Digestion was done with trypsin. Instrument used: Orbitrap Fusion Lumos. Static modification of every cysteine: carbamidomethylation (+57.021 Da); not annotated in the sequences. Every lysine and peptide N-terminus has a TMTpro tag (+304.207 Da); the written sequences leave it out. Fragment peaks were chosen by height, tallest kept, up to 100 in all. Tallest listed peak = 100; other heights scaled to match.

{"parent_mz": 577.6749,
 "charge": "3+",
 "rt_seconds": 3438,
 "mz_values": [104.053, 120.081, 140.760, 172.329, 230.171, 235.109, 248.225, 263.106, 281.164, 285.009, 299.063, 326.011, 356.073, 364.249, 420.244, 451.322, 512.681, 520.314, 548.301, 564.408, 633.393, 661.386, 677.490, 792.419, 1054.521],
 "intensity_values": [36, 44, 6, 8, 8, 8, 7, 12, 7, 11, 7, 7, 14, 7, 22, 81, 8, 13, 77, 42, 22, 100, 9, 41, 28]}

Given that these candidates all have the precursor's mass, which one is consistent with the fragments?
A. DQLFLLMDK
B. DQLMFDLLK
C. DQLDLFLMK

Option B, DQLMFDLLK. Matches among the b and y ions: 4 for A, 8 for B and 4 for C.

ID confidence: secure, 99%
Fragment matches: [(104.05, "imm. M"), (120.08, "imm. F"), (235.11, "int. FD-28"), (263.11, "int. FD"), (420.24, "b1"), (451.32, "y1"), (520.31, "a2"), (548.30, "b2"), (564.41, "y2"), (633.39, "a3"), (661.39, "b3"), (677.49, "y3"), (792.42, "b4"), (1054.52, "b6")]